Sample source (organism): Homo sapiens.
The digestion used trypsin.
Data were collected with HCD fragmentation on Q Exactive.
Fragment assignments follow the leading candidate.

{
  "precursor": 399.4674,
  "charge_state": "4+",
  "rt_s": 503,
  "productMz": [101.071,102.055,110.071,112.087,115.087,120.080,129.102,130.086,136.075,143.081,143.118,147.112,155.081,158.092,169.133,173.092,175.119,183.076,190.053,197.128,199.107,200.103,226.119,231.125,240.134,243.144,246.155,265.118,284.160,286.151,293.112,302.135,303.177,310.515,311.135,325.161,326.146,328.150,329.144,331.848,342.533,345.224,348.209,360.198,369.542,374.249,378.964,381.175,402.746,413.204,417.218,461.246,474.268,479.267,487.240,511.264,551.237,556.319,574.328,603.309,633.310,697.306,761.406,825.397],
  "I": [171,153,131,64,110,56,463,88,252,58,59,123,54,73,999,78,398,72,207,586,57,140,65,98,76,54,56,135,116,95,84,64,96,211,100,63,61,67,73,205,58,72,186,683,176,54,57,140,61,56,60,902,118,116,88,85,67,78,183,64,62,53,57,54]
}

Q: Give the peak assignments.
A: 101.07: immonium Q, 110.07: immonium H, 112.09: immonium R-NH3, 158.09: y1-NH3, 175.12: y1, 190.05: b1, 231.13: y4²⁺, 286.15: y2-NH3, 303.18: y2, 360.20: y3, 413.20: b6²⁺, 461.25: y4, 511.26: b8²⁺, 551.24: b4-H2O, 556.32: y5-H2O, 574.33: y5, 633.31: b5-CH4SO, 697.31: b5, 761.41: b6-CH4SO, 825.40: b6

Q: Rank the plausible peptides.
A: (ac)-M(ox)NKHQKPVLTGQR
P(correct): 0.99

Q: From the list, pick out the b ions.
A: b1, b5, b6 and b8.

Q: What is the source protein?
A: eIF5-mimic protein 1 (BZW2, Q9Y6E2), residues 1 to 13.

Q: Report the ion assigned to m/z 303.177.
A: The m/z 303.177 peak is y2, meaning the last 2 residues (QR), charge 1+.